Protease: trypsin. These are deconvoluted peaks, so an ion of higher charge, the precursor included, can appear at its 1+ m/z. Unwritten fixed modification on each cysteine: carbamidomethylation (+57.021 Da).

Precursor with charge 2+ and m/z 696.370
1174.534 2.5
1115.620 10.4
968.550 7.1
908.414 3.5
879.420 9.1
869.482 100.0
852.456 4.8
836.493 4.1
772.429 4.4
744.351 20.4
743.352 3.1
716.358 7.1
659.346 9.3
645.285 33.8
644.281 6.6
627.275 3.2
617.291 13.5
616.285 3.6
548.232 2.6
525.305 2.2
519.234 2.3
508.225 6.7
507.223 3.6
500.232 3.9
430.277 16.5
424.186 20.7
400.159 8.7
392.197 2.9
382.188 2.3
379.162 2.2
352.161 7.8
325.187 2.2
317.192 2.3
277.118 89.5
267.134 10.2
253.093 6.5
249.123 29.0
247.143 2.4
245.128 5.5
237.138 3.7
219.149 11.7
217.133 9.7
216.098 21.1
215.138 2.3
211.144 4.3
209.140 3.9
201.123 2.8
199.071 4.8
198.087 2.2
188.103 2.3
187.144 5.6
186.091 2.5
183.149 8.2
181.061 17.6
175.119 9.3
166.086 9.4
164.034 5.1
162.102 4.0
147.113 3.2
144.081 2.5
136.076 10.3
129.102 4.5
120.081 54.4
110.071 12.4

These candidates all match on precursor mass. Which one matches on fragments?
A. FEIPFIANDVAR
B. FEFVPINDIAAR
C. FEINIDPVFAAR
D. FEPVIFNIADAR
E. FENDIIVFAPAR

Which one? B, FEFVPINDIAAR. The b and y ion matches total 3 for A, 10 for B, 4 for C, 4 for D and 3 for E.

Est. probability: 99%
Identified fragments:
| m/z | ion |
|---|---|
| 120.08 | imm. F |
| 175.12 | y1 |
| 183.15 | PI-CO internal |
| 211.14 | PI internal |
| 219.15 | FV-CO internal |
| 247.14 | FV internal |
| 249.12 | a2 |
| 277.12 | b2 |
| 317.19 | y3 |
| 325.19 | PIN internal |
| 424.19 | b3 |
| 430.28 | y4 |
| 659.35 | y6 |
| 772.43 | y7 |
| 852.46 | y8-NH3 |
| 869.48 | y8 |
| 968.55 | y9 |
| 1115.62 | y10 |